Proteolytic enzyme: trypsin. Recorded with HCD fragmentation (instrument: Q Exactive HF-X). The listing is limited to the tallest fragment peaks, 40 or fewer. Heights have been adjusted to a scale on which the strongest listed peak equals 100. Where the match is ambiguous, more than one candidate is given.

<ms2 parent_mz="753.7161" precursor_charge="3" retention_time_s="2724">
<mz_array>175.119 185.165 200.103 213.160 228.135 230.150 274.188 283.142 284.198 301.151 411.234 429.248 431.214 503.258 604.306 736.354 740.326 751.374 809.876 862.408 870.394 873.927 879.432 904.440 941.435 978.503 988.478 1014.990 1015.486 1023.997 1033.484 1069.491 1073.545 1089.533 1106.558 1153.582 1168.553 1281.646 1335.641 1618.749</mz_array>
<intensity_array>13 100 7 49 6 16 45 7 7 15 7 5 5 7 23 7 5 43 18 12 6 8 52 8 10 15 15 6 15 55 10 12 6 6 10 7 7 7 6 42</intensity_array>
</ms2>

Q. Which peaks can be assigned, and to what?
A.
175.12  y1 +R
274.19  y2 +V
503.26  y4 +ND
604.31  y5 +T
751.37  y6 +F
879.43  y7 +Q
978.50  y8 +V
1106.56  y9 +Q
1335.64  y12 +GGD
1618.75  y15 +PGE
809.88  y15(2+)
873.93  y16(2+) +K
988.48  y19(2+) +GAT
1024.00  y20(2+) +A
213.16  b2 +LV
284.20  b3 +A
1153.58  b13
1281.65  b14 +Q
862.41  y7-NH3
431.21  y7-H2O(2+)
1089.53  y9-NH3
1014.99  y20-H2O(2+)
1015.49  y20-NH3(2+)
185.17  a2
200.10  int(AGA)
228.14  int(QV)
230.15  int(TK)
301.15  int(AGAT)

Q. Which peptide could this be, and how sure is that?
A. LVAGATKPGEGGDQVQFTNDVR [very strong]